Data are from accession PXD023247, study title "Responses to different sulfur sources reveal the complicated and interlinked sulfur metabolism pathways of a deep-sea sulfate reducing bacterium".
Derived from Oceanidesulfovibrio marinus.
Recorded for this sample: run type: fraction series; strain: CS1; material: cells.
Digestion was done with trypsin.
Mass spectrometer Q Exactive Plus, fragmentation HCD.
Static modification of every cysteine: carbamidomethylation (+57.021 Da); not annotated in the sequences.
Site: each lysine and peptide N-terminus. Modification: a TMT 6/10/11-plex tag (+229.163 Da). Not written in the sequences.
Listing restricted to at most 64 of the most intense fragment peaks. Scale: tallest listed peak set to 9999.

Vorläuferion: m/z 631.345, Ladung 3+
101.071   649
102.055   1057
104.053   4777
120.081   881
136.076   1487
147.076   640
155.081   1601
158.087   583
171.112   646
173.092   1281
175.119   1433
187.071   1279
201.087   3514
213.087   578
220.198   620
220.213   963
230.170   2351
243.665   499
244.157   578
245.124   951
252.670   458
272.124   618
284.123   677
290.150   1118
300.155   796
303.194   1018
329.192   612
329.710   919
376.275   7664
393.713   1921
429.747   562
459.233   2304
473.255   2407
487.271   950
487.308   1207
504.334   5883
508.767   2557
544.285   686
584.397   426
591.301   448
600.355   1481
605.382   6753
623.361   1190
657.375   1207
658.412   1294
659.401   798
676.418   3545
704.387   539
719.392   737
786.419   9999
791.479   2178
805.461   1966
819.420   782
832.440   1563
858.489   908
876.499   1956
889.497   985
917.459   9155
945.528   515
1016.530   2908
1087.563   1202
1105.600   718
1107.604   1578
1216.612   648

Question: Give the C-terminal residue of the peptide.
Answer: K, that is, lysine.

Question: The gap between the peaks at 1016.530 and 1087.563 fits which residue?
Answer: Gap of 71.033 observed, consistent with residue mass 71.037 for alanine (A).

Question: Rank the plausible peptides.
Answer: EQLGEMVAEATQK
Match probability: 99%

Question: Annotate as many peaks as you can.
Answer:
101.071: imm Q
102.055: imm E
104.053: imm M
155.081: internal AT-H2O
171.112: internal LG
173.092: internal AT
187.071: internal GE
201.087: internal AE
230.170: intact tag
244.157: y2-NH3^2
252.670: y2^2
272.124: internal AEA
300.155: internal LGE
303.194: y3^2
329.710: y4-H2O^2
376.275: y1
429.747: y6-H2O^2
487.271: b2
487.308: y2-NH3
504.334: y2
600.355: b3
605.382: y3
657.375: b4
658.412: y4-H2O
676.418: y4
786.419: b5
805.461: y5
858.489: y6-H2O
876.499: y6
917.459: b6
1016.530: b7
1087.563: b8
1216.612: b9

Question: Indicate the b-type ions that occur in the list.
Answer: b2, b3, b4, b5, b6, b7, b8 and b9.

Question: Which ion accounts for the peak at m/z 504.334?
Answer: The peak at m/z 504.334 is assigned to y2, which represents the last 2 residues (QK), charge 1+.

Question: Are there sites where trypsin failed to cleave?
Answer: There are none.